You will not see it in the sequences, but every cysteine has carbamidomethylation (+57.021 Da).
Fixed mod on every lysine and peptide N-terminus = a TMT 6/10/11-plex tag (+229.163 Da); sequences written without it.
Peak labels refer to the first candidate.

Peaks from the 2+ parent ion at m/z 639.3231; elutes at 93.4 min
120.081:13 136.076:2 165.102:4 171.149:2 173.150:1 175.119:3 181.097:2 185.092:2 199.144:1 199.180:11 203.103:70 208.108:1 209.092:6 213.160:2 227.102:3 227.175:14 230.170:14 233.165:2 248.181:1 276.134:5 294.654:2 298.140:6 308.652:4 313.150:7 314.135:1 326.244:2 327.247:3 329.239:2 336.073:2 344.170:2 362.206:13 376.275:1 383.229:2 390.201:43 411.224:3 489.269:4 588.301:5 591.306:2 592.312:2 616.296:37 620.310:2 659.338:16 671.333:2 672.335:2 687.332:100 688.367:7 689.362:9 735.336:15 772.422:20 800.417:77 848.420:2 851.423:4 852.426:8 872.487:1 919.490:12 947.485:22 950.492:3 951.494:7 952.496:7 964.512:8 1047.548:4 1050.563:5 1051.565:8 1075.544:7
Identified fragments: y2 203.103 | b1 390.201 | b3 616.296 | b4 687.332 | b5 800.417 | b6 947.485 | b7 1075.544 | y2-H2O 185.092 | y3-H2O 313.150 | y3-NH3 314.135 | a1 362.206 | a3 588.301 | a4 659.338 | a5 772.422 | a6 919.490 | a7 1047.548 | int(PE-H2O) 209.092 | int(PE) 227.102 | int(FQ) 276.134 | int(PEA) 298.140 | int(PEAL) 411.224 | imm. F 120.081 | tag ion 230.170
Hits: {"CPEALFQPS": "50%", "CPEAIFQPS": "50%"}

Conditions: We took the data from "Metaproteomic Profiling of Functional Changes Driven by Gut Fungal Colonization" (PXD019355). The sample comes from Mus musculus. Sample details: material: jejunal tissue. The protein sample was treated with trypsin for digestion. Note that the data were acquired on Orbitrap Fusion Lumos with HCD fragmentation.